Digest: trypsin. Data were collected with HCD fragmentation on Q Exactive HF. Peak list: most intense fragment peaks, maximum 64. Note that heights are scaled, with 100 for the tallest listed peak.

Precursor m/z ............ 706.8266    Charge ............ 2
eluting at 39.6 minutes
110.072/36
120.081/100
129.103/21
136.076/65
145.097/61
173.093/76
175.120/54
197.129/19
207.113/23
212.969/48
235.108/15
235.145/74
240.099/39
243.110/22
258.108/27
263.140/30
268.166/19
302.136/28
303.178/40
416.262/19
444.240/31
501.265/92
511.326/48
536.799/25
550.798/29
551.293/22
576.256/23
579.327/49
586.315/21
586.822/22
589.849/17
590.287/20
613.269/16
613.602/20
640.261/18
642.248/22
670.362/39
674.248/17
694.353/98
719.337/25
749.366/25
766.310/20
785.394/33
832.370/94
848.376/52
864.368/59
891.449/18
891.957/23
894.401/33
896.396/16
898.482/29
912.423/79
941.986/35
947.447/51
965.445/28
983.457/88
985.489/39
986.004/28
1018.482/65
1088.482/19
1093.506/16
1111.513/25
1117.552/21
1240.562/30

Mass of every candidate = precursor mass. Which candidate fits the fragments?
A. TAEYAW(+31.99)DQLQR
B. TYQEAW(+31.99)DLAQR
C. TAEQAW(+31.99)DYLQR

C, which is TAEQAW(+31.99)DYLQR.

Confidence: 90%
Interpreted peaks: 175.120 y1+, 303.178 y2+, 416.262 y3+, 579.327 y4+, 694.353 y5+, 912.423 y6+, 983.457 y7+, 1111.513 y8+, 1240.562 y9+, 173.093 b2+, 302.136 b3+, 965.445 y7-H2O+, 1093.506 y8-H2O+, 145.097 a2+, 136.076 imm(Y)